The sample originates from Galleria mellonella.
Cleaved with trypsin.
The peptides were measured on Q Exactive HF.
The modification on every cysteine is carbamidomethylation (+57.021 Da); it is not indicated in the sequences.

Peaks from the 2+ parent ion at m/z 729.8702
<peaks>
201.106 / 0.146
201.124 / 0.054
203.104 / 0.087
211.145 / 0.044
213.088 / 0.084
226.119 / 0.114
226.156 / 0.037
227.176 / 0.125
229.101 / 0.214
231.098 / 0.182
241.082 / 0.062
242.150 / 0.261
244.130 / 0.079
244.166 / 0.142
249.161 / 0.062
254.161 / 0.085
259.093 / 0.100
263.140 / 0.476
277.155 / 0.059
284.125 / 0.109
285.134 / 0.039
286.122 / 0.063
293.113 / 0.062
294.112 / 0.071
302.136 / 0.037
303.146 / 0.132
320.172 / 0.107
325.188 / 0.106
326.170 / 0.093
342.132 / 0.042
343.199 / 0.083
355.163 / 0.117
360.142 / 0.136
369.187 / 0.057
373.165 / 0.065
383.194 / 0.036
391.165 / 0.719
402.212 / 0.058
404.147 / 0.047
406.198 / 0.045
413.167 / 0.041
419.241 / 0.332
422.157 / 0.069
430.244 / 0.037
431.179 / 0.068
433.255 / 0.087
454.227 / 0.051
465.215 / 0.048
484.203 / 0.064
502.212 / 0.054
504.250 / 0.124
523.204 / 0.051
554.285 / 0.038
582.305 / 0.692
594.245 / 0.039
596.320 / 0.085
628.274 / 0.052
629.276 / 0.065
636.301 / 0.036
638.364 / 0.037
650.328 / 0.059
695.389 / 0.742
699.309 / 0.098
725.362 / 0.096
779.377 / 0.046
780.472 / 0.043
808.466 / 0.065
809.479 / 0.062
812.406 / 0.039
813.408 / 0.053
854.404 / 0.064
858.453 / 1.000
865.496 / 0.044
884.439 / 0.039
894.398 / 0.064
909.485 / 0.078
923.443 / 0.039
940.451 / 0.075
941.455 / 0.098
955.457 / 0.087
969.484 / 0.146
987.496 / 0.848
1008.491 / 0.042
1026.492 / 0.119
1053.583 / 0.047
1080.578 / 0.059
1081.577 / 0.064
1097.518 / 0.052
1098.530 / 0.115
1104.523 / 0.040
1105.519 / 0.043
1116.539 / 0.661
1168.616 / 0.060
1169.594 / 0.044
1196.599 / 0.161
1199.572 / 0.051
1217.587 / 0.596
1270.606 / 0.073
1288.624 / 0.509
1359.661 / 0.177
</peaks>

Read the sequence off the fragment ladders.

Precursor m/z = 729.8702, charge = 2+, neutral mass = 1457.726 Da.

Here is the y series, read from the C-terminus and starting from water plus a proton (19.018):
y2 263.140: +244.122 = possibly F + P, or L/I + M (order not shown)
y3 419.241: +156.101 = R
y4 582.305: +163.064 = Y
y5 695.389: +113.084 = L/I
y6 858.453: +163.064 = Y
y7 987.496: +129.043 = E
y8 1116.539: +129.043 = E
y9 1217.587: +101.048 = T
y10 1288.624: +71.037 = A
y11 1359.661: +71.037 = A
The whole peptide (MH+) lies 99.07 above the last y ion, matching V

From the N-terminus, the b series, with one proton (1.007) as its origin:
b(n) 242.150: +241.143 = possibly L/I + Q (order not shown)
b(n) 343.199: +101.049 = T
b(n) 1196.599: +853.400 = a stretch that the mass alone does not identify
Step from the final b ion to the whole peptide (MH+ - H2O): 244.12 = possibly F + P, or L/I + M (order not shown)

Combined: VAATEEYLYR[gap 244.122]. These steps give only the mass of each gap. Leu and Ile weigh the same, so both are written L.

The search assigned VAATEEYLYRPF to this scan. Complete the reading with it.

Gap 244.122 -> PF (244.121)
Whole peptide: calculated 1457.719 Da, measured 1457.726.

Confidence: confident
What each peak is: y6 = 858.45; y7 = 987.50; y5 = 695.39; y4 = 582.31; y8 = 1116.54; y9 = 1217.59; y10 = 1288.62; y2 = 263.14; y3 = 419.24; b3 = 242.15; internal TE = 231.10; y11 = 1359.66; b10 = 1196.60; y7-H2O = 969.48; internal TEE = 360.14; y8-H2O = 1098.53; internal AAT-H2O = 226.12; internal ATE-H2O = 284.13; internal YR = 320.17; b4-H2O = 325.19; internal EE = 259.09; internal TE-CO = 203.10; internal LYR = 433.26; internal YLYR = 596.32; internal RP = 254.16; internal TE-H2O = 213.09; b4 = 343.20; internal AAT = 244.13; y10-H2O = 1270.61; internal EEY = 422.16; internal ATEE = 431.18; internal YL-CO = 249.16; internal EE-H2O = 241.08; internal EY = 293.11; internal YL = 277.16; y3-NH3 = 402.21; y9-H2O = 1199.57; b5-H2O = 454.23; internal TEEY = 523.20; internal EEY-H2O = 404.15; internal EYL = 406.20; internal TEE-H2O = 342.13; internal ATE = 302.14; y10-NH3²⁺ = 636.30